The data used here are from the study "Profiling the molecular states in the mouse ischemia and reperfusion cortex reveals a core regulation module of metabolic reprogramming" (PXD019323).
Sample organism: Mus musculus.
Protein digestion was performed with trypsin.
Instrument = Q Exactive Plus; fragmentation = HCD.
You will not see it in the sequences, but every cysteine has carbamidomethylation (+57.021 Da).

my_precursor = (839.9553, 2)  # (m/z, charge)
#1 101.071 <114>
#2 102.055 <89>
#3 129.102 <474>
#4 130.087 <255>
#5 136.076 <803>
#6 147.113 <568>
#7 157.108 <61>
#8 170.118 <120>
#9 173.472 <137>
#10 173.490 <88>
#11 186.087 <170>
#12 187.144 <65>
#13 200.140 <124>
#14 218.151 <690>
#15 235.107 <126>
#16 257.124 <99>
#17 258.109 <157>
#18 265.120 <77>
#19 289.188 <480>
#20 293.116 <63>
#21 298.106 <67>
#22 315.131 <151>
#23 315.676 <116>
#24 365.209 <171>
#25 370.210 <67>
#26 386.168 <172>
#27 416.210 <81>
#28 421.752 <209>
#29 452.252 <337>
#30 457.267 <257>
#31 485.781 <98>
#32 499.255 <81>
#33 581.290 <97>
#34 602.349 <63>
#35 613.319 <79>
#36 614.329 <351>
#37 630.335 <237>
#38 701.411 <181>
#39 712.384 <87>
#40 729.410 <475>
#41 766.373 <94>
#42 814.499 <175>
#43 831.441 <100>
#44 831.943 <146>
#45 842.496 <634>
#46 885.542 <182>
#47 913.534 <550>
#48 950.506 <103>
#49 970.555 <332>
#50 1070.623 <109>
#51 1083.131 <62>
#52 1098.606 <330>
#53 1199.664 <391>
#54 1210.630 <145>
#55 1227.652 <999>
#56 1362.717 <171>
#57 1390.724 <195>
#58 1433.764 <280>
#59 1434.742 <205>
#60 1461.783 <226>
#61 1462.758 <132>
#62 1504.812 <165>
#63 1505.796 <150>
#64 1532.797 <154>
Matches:
- RCVK[hydroxyisobutyryl]VLAGQEYAAK, probability 90%
Backbone bonds with an ion: 11 of 13; Organism: Mus musculus; Order taken from the database: R1-V3
Fragment ions:
imm. Q	101.071
imm. E	102.055
y1-H2O	129.102
y1-NH3	130.087
imm. Y	136.076
y1	147.113
int GQ	186.087
y2-H2O	200.140
y2	218.151
int YA	235.107
int AGQ	257.124
int QE	258.109
int EY-CO	265.120
y3	289.188
int EY	293.116
int GQE	315.131
int LAGQ	370.210
int AGQE	386.168
b3	416.210
y4	452.252
b7^2	457.267
b8^2	485.781
y5	581.290
a4	602.349
b4-NH3	613.319
b10^2	614.329
b4	630.335
a5	701.411
b5-NH3	712.384
b5	729.410
y7	766.373
a6	814.499
parent-NH3^2	831.441
parent-NH3^2 iso1	831.943
b6	842.496
a7	885.542
b7	913.534
y9	950.506
b8	970.555
a9	1070.623
b9	1098.606
a10	1199.664
b10-NH3	1210.630
b10	1227.652
a11	1362.717
b11	1390.724
y13-H2O	1504.812
y13-NH3	1505.796
b13	1532.797